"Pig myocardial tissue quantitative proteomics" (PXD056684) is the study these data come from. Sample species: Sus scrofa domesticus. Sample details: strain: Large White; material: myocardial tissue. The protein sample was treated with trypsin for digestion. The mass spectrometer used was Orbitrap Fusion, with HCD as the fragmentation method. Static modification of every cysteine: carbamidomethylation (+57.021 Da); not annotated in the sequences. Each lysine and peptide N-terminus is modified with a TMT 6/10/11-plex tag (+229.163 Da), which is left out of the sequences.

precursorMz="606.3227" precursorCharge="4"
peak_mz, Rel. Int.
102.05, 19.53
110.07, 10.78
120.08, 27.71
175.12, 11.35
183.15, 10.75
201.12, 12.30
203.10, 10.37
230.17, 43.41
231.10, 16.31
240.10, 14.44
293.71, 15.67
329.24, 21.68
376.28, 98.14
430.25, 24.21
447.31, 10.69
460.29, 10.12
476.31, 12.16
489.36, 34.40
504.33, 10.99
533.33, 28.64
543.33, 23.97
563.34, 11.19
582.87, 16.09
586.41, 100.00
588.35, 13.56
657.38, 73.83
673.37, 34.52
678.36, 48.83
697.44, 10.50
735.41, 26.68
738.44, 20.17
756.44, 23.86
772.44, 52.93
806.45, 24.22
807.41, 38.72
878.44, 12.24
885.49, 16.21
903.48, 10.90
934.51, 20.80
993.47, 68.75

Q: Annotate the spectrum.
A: 376.28 (y1 +K); 489.36 (y2 +L); 586.41 (y3 +P); 293.71 (y3++); 329.24 (b1 +V); 476.31 (b2 +F); 563.34 (b3 +S); 678.36 (b4 +D); 807.41 (b5 +E); 878.44 (b6 +A); 993.47 (b7 +D); 697.44 (y4-NH3); 201.12 (internal LS); 203.10 (internal TE-CO); 231.10 (internal TE); 102.05 (immonium E); 120.08 (immonium F); 230.17 (tag ion)

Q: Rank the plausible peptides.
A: VFSDEADLSGVTEEQPLK, very strong
Another precursor seems to contribute: EAINVEQAFQTIAR [z=3] - 175.12 (y1); 430.25 (b2); 460.29 (y4); 543.33 (b3); 588.35 (y5); 657.38 (b4); 735.41 (y6); 756.44 (b5); 806.45 (y7); 885.49 (b6); 934.51 (y8)